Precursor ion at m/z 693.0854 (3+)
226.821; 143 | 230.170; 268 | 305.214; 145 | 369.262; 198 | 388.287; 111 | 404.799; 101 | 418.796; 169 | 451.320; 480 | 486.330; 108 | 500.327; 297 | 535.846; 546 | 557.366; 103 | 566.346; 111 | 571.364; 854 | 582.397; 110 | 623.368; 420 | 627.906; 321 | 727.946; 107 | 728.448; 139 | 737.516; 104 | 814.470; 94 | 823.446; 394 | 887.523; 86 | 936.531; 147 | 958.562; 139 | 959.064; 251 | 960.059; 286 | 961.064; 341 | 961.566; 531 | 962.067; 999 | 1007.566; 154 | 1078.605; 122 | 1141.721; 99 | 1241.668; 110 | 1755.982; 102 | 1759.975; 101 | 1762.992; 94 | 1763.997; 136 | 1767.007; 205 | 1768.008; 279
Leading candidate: [+304.2071]-K[+304.2071]VYAAIEAGDK[+304.2071] (99%)
Modified residues: a TMTpro tag on the N-terminus, a TMTpro tag on K1 and a TMTpro tag on K11
Formula: C76[13C]21H160N16[15N]6O26
Theoretical neutral mass: 2076.2401 Da
Intensity explained: 52%
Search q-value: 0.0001
Residues the ladder does not order: E7-A8
Fragment assignments:
305.214,intact tag
369.262,b1++
418.796,b2++
451.320,y1
500.327,b3++
535.846,b4++
566.346,y2
571.364,b5++
623.368,y3
627.906,b6++
727.946,b8++
728.448,b8++ isotope
737.516,b1
823.446,y5
936.531,y6
1007.566,y7
1078.605,y8
1141.721,b5
1241.668,y9

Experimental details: enzyme=trypsin. The instrument used was Orbitrap Fusion Lumos.